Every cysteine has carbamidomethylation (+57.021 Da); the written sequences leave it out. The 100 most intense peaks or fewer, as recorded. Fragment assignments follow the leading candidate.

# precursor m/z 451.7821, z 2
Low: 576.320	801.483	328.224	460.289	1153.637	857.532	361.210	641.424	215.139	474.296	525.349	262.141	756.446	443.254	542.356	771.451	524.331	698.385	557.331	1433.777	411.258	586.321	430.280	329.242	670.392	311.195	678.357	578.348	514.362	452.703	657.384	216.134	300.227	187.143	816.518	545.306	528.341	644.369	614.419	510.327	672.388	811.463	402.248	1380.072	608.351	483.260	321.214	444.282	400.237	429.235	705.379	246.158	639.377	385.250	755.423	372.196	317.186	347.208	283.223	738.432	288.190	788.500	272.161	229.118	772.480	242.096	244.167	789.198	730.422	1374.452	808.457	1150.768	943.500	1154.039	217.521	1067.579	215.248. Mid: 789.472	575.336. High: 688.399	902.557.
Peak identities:
precursor	902.557
y6	789.472
y5	575.336
b2	328.224
y3	361.210
b5	641.424
y4	474.296
y2	262.141
b6	756.446
b4	542.356
y6-H2O	771.451
y5-H2O	557.331
b3-H2O	411.258
b2-NH3	311.195
a4	514.362
a2	300.227
internal-K[+86.0368]TLV	528.341
b5²⁺	321.214
internal-TLVD	429.235
b6-H2O	738.432
ID: LK[+86.0368]TLVDK
Confidence in the match: 0.90
Also possible: none in contention
Modifications: hydroxyisobutyrylation on K2 | Molecular formula: C41H75N9O13 | Matched intensity: 46% | Bonds covered: 6 of 6 | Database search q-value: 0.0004 | Observed mass: 901.550 Da

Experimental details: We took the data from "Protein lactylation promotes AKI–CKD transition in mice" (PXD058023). The origin of the sample is Mus musculus. Conditions of this sample: material: kidney. Digestion: trypsin. MS/MS acquired on timsTOF Pro. The software merged each recognised isotope cluster into one peak at charge 1.